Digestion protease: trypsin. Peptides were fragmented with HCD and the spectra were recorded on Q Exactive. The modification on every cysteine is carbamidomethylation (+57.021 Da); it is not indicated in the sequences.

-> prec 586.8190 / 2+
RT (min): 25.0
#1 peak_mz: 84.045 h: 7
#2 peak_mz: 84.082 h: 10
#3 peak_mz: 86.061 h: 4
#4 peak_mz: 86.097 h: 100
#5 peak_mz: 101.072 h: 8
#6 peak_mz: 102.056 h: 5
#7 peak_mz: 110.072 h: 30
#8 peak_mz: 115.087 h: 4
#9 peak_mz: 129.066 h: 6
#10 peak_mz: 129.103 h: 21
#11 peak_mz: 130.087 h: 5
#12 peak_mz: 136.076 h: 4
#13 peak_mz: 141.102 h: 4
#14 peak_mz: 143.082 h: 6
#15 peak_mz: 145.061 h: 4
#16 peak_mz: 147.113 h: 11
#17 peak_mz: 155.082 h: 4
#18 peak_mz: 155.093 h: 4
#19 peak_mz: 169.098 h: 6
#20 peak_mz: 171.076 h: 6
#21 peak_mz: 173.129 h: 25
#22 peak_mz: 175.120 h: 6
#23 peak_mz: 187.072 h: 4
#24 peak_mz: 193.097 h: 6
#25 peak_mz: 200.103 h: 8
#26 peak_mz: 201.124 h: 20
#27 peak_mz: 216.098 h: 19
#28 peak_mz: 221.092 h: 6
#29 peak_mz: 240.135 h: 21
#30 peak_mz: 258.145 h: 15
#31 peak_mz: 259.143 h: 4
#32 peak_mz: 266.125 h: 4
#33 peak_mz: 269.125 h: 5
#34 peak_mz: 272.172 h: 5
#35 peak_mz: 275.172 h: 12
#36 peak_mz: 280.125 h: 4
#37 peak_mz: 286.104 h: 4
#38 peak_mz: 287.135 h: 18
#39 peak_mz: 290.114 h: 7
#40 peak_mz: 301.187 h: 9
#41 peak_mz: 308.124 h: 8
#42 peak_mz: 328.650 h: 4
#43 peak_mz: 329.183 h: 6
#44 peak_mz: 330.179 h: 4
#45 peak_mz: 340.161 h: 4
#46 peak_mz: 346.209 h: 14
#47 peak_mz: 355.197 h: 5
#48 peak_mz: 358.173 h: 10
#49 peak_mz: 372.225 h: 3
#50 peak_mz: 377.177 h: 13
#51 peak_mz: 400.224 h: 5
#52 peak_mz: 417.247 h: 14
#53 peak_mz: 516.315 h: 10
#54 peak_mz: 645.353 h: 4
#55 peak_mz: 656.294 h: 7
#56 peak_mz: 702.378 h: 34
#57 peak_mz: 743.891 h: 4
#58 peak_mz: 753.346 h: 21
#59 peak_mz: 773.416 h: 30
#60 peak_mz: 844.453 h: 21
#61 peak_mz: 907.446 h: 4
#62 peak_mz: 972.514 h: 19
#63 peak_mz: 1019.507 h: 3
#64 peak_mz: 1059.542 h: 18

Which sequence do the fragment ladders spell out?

Precursor record: m/z 586.8190 | charge 2+ | neutral mass 1171.623 Da.

Series: y; read from: C-terminus; start: water plus a proton (19.018):
y1 147.113: +128.095 = K
y? 275.172: +128.059 = a mass that would fit Q, or A + G
y? 346.209: +71.037 = A
y? 417.247: +71.038 = A
y? 516.315: +99.068 = V
y? 645.353: +129.038 = E
y? 702.378: +57.025 = G
y? 773.416: +71.038 = A
y? 844.453: +71.037 = A
y? 972.514: +128.061 = a mass that would fit Q, or A + G
y? 1059.542: +87.028 = S
Step from the last y ion to MH+: 113.09 = L/I

The b series goes from the N-terminus, and its starting value is a proton (1.007):
b2 201.124: +200.117 = a mass that would fit L/I + S, or T + V
b3 258.145: +57.021 = G
b4 329.183: +71.038 = A

That gives LSGAAAGEVAA[128.059]K; these steps do not settle the rest. I and L are not distinguished.

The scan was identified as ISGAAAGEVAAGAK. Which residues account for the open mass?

- GA: calculated 128.059, observed 128.059
Calculated mass 1171.620 Da; observed 1171.623 Da.

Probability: 99%
Fragment ions:
147.113 → y1 +K
275.172 → y3 +GA
346.209 → y4 +A
417.247 → y5 +A
516.315 → y6 +V
645.353 → y7 +E
702.378 → y8 +G
773.416 → y9 +A
844.453 → y10 +A
972.514 → y12 +GA
1059.542 → y13 +S
201.124 → b2 +IS
258.145 → b3 +G
329.183 → b4 +A
129.103 → y1-H2O
130.087 → y1-NH3
240.135 → b3-H2O
173.129 → a2
301.187 → a4
101.072 → internal-GA-CO
115.087 → internal-AA-CO
129.066 → internal-GA
143.082 → internal-AA
145.061 → internal-SG
187.072 → internal-GE
200.103 → internal-GAA
216.098 → internal-SGA
287.135 → internal-SGAA
84.045 → immonium E-H2O
84.082 → immonium K-NH3
86.097 → immonium L/I
102.056 → immonium E